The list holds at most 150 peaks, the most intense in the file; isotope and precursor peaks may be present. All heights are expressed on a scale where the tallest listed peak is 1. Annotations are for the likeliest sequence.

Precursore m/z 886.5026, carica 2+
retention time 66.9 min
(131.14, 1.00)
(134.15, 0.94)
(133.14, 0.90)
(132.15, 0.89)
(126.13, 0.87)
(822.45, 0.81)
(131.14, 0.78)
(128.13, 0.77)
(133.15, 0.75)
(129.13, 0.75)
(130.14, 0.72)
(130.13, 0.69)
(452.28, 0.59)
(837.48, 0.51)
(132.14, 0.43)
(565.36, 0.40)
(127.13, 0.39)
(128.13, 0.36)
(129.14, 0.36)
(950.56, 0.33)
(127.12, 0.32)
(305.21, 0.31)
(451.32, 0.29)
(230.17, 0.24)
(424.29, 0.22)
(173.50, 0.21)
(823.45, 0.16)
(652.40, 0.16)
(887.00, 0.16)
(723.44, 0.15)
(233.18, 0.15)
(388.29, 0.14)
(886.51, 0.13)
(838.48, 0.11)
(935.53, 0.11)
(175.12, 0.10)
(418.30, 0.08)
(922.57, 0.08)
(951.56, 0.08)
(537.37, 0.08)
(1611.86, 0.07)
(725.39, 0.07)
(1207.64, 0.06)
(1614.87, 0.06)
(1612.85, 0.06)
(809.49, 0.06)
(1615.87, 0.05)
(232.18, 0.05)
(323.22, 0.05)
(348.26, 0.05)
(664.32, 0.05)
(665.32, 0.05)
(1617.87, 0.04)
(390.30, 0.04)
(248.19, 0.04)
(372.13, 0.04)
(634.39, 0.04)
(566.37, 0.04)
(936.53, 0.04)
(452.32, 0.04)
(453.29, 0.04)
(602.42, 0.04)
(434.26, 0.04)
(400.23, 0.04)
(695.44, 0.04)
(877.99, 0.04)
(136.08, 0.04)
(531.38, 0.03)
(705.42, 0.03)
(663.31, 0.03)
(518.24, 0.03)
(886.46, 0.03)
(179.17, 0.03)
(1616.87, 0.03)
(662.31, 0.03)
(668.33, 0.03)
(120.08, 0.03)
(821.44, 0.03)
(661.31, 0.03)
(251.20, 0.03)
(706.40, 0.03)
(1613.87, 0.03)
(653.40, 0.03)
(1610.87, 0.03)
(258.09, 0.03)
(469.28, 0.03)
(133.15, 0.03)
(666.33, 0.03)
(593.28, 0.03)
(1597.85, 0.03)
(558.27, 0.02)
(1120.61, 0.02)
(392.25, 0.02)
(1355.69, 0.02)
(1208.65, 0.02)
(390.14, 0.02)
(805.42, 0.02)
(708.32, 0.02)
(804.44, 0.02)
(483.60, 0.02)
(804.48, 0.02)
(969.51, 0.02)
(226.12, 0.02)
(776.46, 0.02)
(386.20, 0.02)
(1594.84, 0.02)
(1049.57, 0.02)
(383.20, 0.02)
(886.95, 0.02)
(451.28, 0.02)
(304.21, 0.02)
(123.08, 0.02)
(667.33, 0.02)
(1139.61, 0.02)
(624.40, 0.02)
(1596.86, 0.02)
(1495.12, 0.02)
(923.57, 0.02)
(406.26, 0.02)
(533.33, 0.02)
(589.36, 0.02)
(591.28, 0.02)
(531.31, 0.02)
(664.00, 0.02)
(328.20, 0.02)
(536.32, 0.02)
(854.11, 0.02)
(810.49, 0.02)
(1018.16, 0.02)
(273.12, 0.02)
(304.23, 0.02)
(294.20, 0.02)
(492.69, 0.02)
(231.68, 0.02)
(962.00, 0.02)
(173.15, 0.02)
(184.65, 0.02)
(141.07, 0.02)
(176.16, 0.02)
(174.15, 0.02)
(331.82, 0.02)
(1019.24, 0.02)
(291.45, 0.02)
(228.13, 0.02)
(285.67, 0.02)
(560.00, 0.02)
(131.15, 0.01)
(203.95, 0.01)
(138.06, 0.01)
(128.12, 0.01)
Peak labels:
ion	m/z
y1 +K(+304.21)	451.32
y3 +C(+57.02)N	725.39
y4 +P	822.45
y5 +L	935.53
y6 +N	1049.57
y7 +A	1120.61
b1 +(+304.21)-F	452.28
b2 +I	565.36
b3 +S	652.40
b4 +A	723.44
b5 +N	837.48
b6 +L	950.56
b8 +PC(+57.02)	1207.64
y4-H2O	804.44
y4-NH3	805.42
b3-H2O	634.39
b4-H2O	705.42
a1	424.29
a2	537.37
a3	624.40
a4	695.44
a5	809.49
a6	922.57
precursor-NH3^2	877.99
precursor^2	886.51
int(NL)	228.13
int(PC(+57.02))	258.09
int(SAN)	273.12
int(PC(+57.02)N)	372.13
int(ISAN)	386.20
imm. F	120.08
tag ion	305.21
reporter	126.13
reporter	127.12
reporter	127.13
reporter	128.12
reporter	128.13
reporter	128.13
reporter	129.13
reporter	129.14
reporter	130.13
reporter	130.14
reporter	131.14
reporter	131.14
reporter	131.15
reporter	132.14
reporter	132.15
reporter	133.14
reporter	133.15
reporter	133.15
reporter	134.15
y1 M+1	452.32
b1 M+1	453.29
b2 M+1	566.37
b3 M+1	653.40
a5 M+1	810.49
y4 M+1	823.45
b5 M+1	838.48
a6 M+1	923.57
y5 M+1	936.53
b6 M+1	951.56
b8 M+1	1208.65
Proposed peptide: (+304.21)-FISANLPC(+57.02)NK(+304.21)
P(correct): 0.99
Other contenders: none close
Calculated mass: 1770.9948 Da | Intensity explained: 83% | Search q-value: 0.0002 | Precursor neutral mass: 1770.991 Da

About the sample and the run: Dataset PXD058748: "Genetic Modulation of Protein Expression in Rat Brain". The sample derives from Rattus norvegicus. The peptides result from digestion with trypsin. The mass spectrometer used was Orbitrap Fusion, with HCD as the fragmentation method.